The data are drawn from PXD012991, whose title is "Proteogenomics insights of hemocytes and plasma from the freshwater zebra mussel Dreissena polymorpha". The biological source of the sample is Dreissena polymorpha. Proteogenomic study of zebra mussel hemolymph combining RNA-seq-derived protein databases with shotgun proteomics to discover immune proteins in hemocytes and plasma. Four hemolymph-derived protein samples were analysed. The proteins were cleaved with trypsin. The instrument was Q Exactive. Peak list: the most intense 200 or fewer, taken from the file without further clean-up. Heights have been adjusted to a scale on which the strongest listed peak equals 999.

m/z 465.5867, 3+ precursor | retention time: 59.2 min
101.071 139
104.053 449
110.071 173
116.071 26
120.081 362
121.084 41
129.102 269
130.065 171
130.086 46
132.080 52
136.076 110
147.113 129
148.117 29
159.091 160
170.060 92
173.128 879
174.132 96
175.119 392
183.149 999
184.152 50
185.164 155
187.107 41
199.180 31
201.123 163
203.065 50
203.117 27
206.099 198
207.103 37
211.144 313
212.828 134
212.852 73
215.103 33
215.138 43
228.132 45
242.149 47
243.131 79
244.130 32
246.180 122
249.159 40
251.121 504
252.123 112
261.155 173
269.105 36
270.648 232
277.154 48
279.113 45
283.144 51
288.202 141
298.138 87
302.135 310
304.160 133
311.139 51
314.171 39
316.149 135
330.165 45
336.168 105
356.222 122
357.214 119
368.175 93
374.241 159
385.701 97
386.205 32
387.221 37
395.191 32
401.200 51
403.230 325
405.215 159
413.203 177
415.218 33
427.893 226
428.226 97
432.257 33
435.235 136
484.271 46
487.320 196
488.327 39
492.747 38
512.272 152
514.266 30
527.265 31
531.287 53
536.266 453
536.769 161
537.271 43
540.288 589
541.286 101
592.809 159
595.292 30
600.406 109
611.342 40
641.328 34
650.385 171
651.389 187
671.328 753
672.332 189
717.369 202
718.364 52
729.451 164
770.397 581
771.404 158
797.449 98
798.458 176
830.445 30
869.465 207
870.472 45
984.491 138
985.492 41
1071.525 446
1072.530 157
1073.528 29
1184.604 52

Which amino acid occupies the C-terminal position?
Arginine (R)

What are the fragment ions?
| m/z | ion |
|---|---|
| 183.149 | a2 |
| 173.128 | LS-CO internal |
| 671.328 | y5 |
| 540.288 | y4 |
| 770.397 | y6 |
| 536.266 | y9^2+ |
| 104.053 | Imm-M |
| 1071.525 | y9 |
| 175.119 | y1 |
| 403.230 | y3 |
| 211.144 | b2 |
| 302.135 | SDV internal |
| 270.648 | y4^2+ |
| 427.893 | y11^3+ |
| 869.465 | y7 |
| 672.332 | y5 13C |
| 413.203 | PLSD internal |
| 110.071 | Imm-H |
| 201.123 | LS internal |
| 536.769 | y9^2+ 13C |
| 592.809 | y10^2+ |
| 771.404 | y6 13C |
| 1072.530 | y9 13C |
| 512.272 | PLSDV internal |
| 984.491 | y8 |
| 435.235 | y7^2+ |
| 316.149 | LSD internal |
| 304.160 | y2 |
| 336.168 | y5^2+ |
| 385.701 | y6^2+ |
| 428.226 | y11^3+ 13C |
| 174.132 | LS-CO internal 13C |
| 368.175 | VMH internal |
| 298.138 | LSD-H2O internal |
| 1184.604 | y10 |
| 401.200 | SDVV internal |
| 184.152 | a2 13C |
| 203.065 | SD internal |
| 870.472 | y7 13C |
| 537.271 | y9^2+ 13C2 |
| 187.107 | DV-CO internal |
| 985.492 | y8 13C |
| 611.342 | PLSDVV internal |
| 314.171 | DVV internal |
| 492.747 | y8^2+ |
| 269.105 | MH internal |
| 641.328 | y11^2+ |
| 415.218 | LSDV internal |
| 215.103 | DV internal |
| 386.205 | y6^2+ 13C |
| 527.265 | y9-H2O^2+ |
| 1073.528 | y9 13C2 |

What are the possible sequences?
IPLSDVVMHVER
ID confidence: near certain, 99%
Likely interfering peptide: MFYLQVK, 2+, precursor 464.75. Ions: y1 147.113, y2 246.180, b2 279.113, y3 374.241, y4 487.320, y5 650.385, y6 797.449